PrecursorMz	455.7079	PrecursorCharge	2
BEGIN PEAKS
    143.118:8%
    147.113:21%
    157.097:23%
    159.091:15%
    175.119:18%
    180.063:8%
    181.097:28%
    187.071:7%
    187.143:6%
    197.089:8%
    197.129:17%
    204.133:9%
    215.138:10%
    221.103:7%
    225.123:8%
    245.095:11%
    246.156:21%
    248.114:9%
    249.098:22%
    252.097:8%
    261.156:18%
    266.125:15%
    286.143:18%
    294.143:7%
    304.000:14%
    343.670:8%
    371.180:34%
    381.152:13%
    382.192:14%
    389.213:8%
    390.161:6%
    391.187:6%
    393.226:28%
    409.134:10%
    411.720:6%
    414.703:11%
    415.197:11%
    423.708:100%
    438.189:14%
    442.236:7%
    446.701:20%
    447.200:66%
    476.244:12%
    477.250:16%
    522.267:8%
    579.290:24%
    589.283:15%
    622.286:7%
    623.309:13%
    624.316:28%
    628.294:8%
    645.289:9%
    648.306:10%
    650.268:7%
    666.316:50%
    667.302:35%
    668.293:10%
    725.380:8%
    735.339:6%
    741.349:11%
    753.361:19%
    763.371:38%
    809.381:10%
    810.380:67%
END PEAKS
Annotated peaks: 175.119 = y1 +R | 246.156 = y2 +A | 393.226 = y3 +F | 522.267 = y4 +E | 579.290 = y5 +G | 666.316 = y6 +S | 763.371 = y7 +P | 382.192 = y7++ | 245.095 = b2 +M(+15.99)P | 648.306 = y6-H2O | 181.097 = b2-CH4SO | 423.708 = precursor-CH4SO++ | 446.701 = precursor-H2O++ | 447.200 = precursor-NH3++
Peptide call: M(+15.99)PSGEFAR (confidence 99%)
Modifications: oxidation on M1
Calculated mass: 909.4015 Da
Cleavages seen: 7 of 7
Protein: Proliferating cell nuclear antigen (PCNA, Q3ZBW4)
Taxon: Bos taurus
Precursor neutral mass: 909.401 Da

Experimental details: The sample was prepared from Bos taurus. Experimental condition: material: testes parenchyma. The protease used was trypsin. The measurements used Q Exactive as the mass spectrometer and HCD for fragmentation.